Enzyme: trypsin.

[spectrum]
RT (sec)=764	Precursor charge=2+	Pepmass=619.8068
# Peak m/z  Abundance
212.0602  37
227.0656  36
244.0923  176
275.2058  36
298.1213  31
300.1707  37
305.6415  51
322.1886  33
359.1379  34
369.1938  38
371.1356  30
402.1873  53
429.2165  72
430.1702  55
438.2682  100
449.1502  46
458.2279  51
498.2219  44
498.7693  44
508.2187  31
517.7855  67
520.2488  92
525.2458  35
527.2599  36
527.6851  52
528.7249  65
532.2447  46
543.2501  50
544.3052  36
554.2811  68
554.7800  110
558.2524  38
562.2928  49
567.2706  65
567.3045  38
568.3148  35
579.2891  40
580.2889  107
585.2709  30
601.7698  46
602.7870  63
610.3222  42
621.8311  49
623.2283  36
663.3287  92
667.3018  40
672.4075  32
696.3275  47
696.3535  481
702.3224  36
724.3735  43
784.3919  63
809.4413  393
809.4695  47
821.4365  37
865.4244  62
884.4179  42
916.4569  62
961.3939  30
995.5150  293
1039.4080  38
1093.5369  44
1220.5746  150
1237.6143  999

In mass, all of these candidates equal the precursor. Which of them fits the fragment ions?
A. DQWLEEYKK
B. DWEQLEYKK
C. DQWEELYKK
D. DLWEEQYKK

A fits best. Matched ions (b and y): 10 for A, 4 for B, 7 for C and 3 for D.

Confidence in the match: 0.99
Annotated peaks:
696.3535	y5
809.4413	y6
995.5150	y7
244.0923	b2
438.2682	y3
430.1702	b3
543.2501	b4
562.2928	y8++
567.3045	y4
558.2524	int. WLEE
275.2058	y2
227.0656	b2-NH3
525.2458	b4-H2O